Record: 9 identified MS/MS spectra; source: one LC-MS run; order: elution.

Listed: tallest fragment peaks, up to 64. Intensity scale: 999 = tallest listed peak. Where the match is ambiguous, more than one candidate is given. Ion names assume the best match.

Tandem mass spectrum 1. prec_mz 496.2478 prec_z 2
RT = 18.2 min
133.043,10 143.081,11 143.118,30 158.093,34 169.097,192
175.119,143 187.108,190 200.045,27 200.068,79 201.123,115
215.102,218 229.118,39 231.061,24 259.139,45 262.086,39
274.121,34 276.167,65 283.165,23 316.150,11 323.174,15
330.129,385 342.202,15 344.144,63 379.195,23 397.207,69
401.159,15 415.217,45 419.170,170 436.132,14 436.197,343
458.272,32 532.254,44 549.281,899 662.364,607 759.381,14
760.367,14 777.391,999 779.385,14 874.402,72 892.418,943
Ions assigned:
m/z 175.119: y1
m/z 276.167: y2
m/z 436.197: y3
m/z 549.281: y4
m/z 662.364: y5
m/z 777.391: y6
m/z 892.418: y7
m/z 215.102: b2
m/z 330.129: b3
m/z 158.093: y1-NH3
m/z 259.139: y2-NH3
m/z 419.170: y3-NH3
m/z 532.254: y4-NH3
m/z 323.174: y5-NH3++
m/z 759.381: y6-H2O
m/z 760.367: y6-NH3
m/z 874.402: y7-H2O
m/z 187.108: a2
m/z 201.123: int(DI-CO)
m/z 229.118: int(DI)
m/z 231.061: int(DD)
m/z 262.086: int(C[Carbamidomethyl]T)
m/z 274.121: int(IC[Carbamidomethyl])
m/z 342.202: int(DII)
m/z 344.144: int(DDI)
m/z 133.043: imm C(cam)
Best candidate: VDDIIC[Carbamidomethyl]TR
Match probability: 0.99
Chemical formula: C40H70N12O15S; Calculated mass: 990.4804 Da; Error: +0.6 ppm; Stretches of unproven order: none

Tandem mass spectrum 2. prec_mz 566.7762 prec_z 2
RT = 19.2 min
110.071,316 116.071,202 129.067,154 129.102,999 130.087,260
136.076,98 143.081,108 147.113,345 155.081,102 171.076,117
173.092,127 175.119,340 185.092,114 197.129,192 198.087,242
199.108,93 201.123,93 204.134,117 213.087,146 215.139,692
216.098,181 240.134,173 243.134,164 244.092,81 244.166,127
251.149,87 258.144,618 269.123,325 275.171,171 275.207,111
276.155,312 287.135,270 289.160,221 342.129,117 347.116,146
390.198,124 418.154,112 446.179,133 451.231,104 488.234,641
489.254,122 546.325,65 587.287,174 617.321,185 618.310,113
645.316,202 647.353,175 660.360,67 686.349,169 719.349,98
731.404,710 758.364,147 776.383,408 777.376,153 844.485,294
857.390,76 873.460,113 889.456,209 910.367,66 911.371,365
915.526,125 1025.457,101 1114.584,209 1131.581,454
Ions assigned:
m/z 147.113: y1
m/z 276.155: y2
m/z 488.234: y4
m/z 645.316: b5
m/z 857.390: b7
m/z 129.102: y1-H2O
m/z 130.087: y1-NH3
m/z 258.144: y2-H2O
m/z 617.321: a5
Best candidate: KAC[Carbamidomethyl]WVPDEK
Match probability: 0.90
Chemical formula: C50H77N13O15S; Calculated mass: 1131.5383 Da; Error: -0.4 ppm; Organism: Apis mellifera; Stretches of unproven order: K1-V5, P6-D7

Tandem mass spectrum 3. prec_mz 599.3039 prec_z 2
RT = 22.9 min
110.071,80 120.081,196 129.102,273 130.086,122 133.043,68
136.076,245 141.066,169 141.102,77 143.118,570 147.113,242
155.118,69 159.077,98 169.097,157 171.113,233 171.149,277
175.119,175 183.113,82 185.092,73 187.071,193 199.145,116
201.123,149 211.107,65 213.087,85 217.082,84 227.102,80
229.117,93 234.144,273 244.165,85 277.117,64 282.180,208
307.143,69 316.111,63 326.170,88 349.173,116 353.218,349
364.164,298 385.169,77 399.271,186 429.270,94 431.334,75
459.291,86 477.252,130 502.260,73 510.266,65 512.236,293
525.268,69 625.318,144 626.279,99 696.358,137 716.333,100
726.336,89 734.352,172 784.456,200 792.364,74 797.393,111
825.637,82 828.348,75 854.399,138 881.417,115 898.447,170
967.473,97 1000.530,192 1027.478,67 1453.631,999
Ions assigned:
m/z 147.113: y1
m/z 234.144: y2
m/z 349.173: y3
m/z 512.236: y4
m/z 625.318: y5
m/z 696.358: y6
m/z 797.393: y7
m/z 898.447: y8
m/z 1027.478: y9
m/z 171.113: b2
m/z 502.260: b5
m/z 129.102: y1-H2O
m/z 130.086: y1-NH3
m/z 881.417: y8-NH3
m/z 143.118: a2
m/z 136.076: imm Y
Best candidate: GLETTAIYDSK
Match probability: 0.99
Chemical formula: C52H84N12O20; Calculated mass: 1196.5925 Da; Error: +0.6 ppm; Organism: Apis mellifera; Stretches of unproven order: G1-L2
Probable second peptide in the scan: ADEFEQIGC[Carbamidomethyl]K [z=2] - b2 187.071, y2 307.143, b3 316.111, y3 364.164, y4 477.252, y6 734.352

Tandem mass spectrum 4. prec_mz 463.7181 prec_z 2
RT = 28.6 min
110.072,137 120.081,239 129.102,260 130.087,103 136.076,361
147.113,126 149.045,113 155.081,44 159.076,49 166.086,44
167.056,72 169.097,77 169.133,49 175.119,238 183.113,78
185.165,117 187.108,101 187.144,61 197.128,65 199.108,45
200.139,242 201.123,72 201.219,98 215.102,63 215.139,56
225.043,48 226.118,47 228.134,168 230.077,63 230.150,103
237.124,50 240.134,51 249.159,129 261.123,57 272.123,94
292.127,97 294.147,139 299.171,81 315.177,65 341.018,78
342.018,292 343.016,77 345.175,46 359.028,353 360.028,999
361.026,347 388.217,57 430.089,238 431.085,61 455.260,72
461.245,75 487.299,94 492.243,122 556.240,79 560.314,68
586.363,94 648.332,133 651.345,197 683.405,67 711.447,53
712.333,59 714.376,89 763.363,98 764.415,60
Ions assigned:
m/z 147.113: y1
m/z 294.147: y2
m/z 556.240: y4
m/z 712.333: y6
m/z 215.102: b2
m/z 272.123: b3
m/z 129.102: y1-H2O
m/z 130.087: y1-NH3
m/z 230.150: y2-CH4SO
m/z 345.175: y3-CH4SO
m/z 492.243: y4-CH4SO
m/z 648.332: y6-CH4SO
m/z 763.363: y7-CH4SO
m/z 187.108: a2
m/z 120.081: imm F
Best candidate: VDGVFDM[Oxidation]K
Match probability: 0.90
Chemical formula: C40H63N9O14S; Calculated mass: 925.4215 Da; Error: +0.1 ppm; Organism: Apis mellifera; Stretches of unproven order: V1-D2, F5-D6

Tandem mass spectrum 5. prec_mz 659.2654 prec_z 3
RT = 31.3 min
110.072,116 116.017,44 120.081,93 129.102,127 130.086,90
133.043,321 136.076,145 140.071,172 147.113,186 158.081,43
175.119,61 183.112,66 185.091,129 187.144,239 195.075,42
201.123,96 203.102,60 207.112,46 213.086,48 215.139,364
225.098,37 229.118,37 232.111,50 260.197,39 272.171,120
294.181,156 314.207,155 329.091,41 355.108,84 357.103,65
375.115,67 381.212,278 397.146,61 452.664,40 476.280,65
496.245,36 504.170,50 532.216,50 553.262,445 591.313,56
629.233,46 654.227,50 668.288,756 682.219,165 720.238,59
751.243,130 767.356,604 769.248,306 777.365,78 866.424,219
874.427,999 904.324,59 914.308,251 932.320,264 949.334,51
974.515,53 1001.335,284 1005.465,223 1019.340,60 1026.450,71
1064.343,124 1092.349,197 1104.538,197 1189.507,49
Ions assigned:
m/z 147.113: y1
m/z 294.181: y2
m/z 381.212: y3
m/z 553.262: y5
m/z 668.288: y6
m/z 767.356: y7
m/z 866.424: y8
m/z 1026.450: y9
m/z 1189.507: y10
m/z 129.102: y1-H2O
m/z 130.086: y1-NH3
m/z 213.086: b2-H2O
m/z 682.219: b6-H2O
m/z 932.320: b8-H2O
m/z 1092.349: b9-H2O
m/z 203.102: a2
m/z 225.098: int(HS)
m/z 375.115: int(DGDS)
m/z 397.146: int(GDHS)
m/z 110.072: imm H
m/z 120.081: imm F
m/z 133.043: imm C(cam)
m/z 136.076: imm Y
Best candidate: ETC[Carbamidomethyl]GDHSYC[Carbamidomethyl]VVDGDSFK
Match probability: 0.99
Chemical formula: C81H118N22O32S2; Calculated mass: 1974.7724 Da; Error: +1.0 ppm; Organism: Apis mellifera; Stretches of unproven order: E1-S7, G13-D14

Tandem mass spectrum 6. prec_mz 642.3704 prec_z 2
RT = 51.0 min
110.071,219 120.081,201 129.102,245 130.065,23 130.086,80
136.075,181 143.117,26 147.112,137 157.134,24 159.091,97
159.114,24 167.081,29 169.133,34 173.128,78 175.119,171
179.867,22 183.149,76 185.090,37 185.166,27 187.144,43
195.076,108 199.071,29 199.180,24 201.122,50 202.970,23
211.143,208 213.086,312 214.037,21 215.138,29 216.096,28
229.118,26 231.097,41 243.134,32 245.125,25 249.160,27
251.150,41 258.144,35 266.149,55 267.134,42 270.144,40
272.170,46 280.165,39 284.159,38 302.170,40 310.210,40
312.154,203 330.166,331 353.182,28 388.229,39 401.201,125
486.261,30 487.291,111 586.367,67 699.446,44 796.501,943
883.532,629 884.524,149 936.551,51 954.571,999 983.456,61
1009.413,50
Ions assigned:
m/z 175.119: y1
m/z 388.229: y4
m/z 487.291: y5
m/z 586.367: y6
m/z 699.446: y7
m/z 796.501: y8
m/z 883.532: y9
m/z 954.571: y10
m/z 231.097: b2
m/z 330.166: b3
m/z 401.201: b4
m/z 936.551: y10-H2O
m/z 213.086: b2-H2O
m/z 312.154: b3-H2O
m/z 302.170: a3
m/z 167.081: int(SP-H2O)
m/z 173.128: int(TV-CO)
m/z 183.149: int(PL-CO)
m/z 185.090: int(SP)
m/z 201.122: int(TV)
m/z 211.143: int(PL)
m/z 258.144: int(VAS)
m/z 310.210: int(PLV)
Best candidate: [Acetyl]-STVASPLVVGGVR
Match probability: 0.99
Chemical formula: C56H98N16O18; Calculated mass: 1282.7245 Da; Error: +1.4 ppm; Organism: Apis mellifera; Stretches of unproven order: S1-T2, G10-V12

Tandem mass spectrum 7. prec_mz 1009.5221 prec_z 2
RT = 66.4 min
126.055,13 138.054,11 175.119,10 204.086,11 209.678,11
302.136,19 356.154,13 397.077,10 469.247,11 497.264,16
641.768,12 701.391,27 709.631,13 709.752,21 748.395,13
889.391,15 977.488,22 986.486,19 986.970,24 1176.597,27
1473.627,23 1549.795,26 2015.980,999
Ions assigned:
m/z 175.119: y1
m/z 701.391: y6
m/z 977.488: y8
m/z 1176.597: y10
m/z 1549.795: y13
Best candidate: LPSGNPYIAQFEPTNTLR
Match probability: 0.90
Chemical formula: C91H140N24O28; Calculated mass: 2017.0269 Da; Error: +1.4 ppm; Organism: Apis mellifera; Stretches of unproven order: L1-N5, P6-I8, A9-Q10, F11-E12, P13-L17

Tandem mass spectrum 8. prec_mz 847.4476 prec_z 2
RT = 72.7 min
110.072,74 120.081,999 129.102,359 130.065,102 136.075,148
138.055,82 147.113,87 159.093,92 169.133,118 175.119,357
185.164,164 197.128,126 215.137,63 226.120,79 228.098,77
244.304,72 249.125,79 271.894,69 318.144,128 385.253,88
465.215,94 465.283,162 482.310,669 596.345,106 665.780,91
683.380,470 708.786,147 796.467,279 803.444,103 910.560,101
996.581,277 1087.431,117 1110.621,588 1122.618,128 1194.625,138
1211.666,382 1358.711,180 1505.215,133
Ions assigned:
m/z 175.119: y1
m/z 385.253: y3
m/z 482.310: y4
m/z 596.345: y5
m/z 683.380: y6
m/z 796.467: y7
m/z 996.581: y9
m/z 1110.621: y10
m/z 1211.666: y11
m/z 465.283: y4-NH3
m/z 1194.625: y11-NH3
m/z 318.144: b3-H2O
m/z 465.215: b4-H2O
m/z 120.081: imm F
Best candidate: TSFFTNSLISNPPLR
Match probability: 0.99
Chemical formula: C77H120N20O23; Calculated mass: 1692.8835 Da; Error: -1.7 ppm; Organism: Apis mellifera; Stretches of unproven order: T1-F4, S7-L8, P13-L14

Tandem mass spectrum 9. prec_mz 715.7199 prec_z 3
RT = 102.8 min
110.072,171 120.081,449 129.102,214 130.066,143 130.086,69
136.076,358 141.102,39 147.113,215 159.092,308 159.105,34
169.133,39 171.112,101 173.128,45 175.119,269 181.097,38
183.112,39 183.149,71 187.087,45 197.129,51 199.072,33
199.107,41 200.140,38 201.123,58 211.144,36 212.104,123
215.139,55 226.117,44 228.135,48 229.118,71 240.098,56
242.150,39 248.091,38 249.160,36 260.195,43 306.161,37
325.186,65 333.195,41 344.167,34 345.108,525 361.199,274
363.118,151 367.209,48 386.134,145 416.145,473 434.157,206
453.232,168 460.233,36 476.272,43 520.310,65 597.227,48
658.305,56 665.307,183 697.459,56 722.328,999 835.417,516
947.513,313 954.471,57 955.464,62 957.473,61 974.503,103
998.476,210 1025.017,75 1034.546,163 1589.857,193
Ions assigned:
m/z 147.113: y1
m/z 260.195: y2
m/z 476.272: y4
m/z 947.513: y8
m/z 1034.546: y9
m/z 229.118: b2
m/z 658.305: b6
m/z 129.102: y1-H2O
m/z 130.086: y1-NH3
m/z 201.123: a2
m/z 120.081: imm F
Best candidate: LDLDSNLVQLSPNLFSELK
Match probability: 0.90
Chemical formula: C96H157N23O32; Calculated mass: 2144.1365 Da; Error: +0.6 ppm; Organism: Apis mellifera; Stretches of unproven order: L1-D2, L3-N6, L7-L10, P12-F15, S16-E17

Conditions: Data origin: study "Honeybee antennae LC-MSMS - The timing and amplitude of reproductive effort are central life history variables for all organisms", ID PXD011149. Sample from Apis mellifera. The study asks why honey bees selected for royal jelly production raise far more queens, focusing on sensory differences in nurse bees. Antennal proteomes of nurse bees from unselected Italian bees and royal jelly bees (3 colonies each) were compared by label-free quantification. The digest was prepared with trypsin. Note that the instrument was Q Exactive.